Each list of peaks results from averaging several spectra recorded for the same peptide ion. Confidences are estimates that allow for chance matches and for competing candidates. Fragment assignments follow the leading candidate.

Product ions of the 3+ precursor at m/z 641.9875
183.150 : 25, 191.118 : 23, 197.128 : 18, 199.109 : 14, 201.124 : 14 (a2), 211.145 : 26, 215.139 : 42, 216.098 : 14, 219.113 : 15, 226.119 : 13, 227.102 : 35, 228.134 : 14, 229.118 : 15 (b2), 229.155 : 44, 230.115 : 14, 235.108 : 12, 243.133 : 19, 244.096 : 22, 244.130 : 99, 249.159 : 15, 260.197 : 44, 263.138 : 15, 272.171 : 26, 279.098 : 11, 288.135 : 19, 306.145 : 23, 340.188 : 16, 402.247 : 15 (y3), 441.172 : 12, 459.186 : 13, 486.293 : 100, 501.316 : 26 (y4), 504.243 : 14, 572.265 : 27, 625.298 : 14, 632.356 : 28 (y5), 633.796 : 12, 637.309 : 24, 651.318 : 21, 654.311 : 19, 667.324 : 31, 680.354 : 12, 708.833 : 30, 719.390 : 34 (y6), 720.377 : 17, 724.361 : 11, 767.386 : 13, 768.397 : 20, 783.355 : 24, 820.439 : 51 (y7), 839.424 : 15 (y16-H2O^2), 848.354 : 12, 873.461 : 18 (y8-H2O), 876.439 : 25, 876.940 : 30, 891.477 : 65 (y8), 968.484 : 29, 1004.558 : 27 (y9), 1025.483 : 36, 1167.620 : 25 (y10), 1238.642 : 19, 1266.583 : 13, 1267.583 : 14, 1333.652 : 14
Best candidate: LDGGDN(deam)LAYIATSMVNLR - secure, 99%
Mods: deamidation on N6; Matched intensity: 21%; Bonds covered: 9 of 17; Protein: Peptide chain release factor RF3 (prfC, P0A7I4); Taxon: Escherichia coli; Order not fixed by the main ion series: L1-D2, G3-A8, N16-R18

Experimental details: The sample material stems from Escherichia coli. Fragment ions were generated by HCD.